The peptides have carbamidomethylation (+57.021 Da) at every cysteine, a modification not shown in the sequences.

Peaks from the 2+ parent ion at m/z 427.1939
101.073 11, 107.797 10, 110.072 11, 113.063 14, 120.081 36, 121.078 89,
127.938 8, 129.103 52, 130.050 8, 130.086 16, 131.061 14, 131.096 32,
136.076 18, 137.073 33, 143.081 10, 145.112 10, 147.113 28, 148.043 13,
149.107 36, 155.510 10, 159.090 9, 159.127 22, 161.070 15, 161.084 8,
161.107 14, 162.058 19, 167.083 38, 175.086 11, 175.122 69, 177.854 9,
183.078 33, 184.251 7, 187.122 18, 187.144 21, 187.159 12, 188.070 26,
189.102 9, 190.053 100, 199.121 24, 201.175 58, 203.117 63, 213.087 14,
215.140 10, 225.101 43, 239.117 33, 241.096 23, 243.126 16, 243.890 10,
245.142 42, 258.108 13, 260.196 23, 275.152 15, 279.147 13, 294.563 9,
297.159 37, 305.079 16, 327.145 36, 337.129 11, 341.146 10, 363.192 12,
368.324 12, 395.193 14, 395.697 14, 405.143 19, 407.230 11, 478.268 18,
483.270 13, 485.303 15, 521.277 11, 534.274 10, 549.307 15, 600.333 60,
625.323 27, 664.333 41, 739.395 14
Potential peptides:
1. [Acetyl]-M[Oxidation]DAAM[Oxidation]LK, firm
Molecular formula: C34H60N8O13S2; Error: +1.3 ppm; Share of listed intensity explained: 27%; Backbone bonds with an ion: 6 of 6; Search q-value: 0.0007; Protein's organism: Physcomitrium patens; Precursor neutral mass: 852.373 Da
Fragment matches:
* 129.103 = y1-H2O
* 130.086 = y1-NH3
* 147.113 = y1
* 162.058 = a1
* 190.053 = b1
* 260.196 = y2
* 275.152 = y5^2+
* 305.079 = b2
* 395.193 = p-CH4SO^2+
* 395.697 = p-CH4SO^2+ isotope
* 407.230 = y3
* 478.268 = y4
* 485.303 = y5-CH4SO
* 549.307 = y5
* 600.333 = y6-CH4SO
* 664.333 = y6

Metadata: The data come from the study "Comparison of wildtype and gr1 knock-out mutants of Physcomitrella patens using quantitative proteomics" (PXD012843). The biological material was derived from Physcomitrium patens. Recorded for this sample: material: protonema; treatment: high light; time: 1 h; mixed genotypes: wild type background (plastid roGFP2 sensor line) and gr1 knockout. The protein sample was treated with trypsin for digestion. Instrument used: Q Exactive. Fragmentation used: HCD.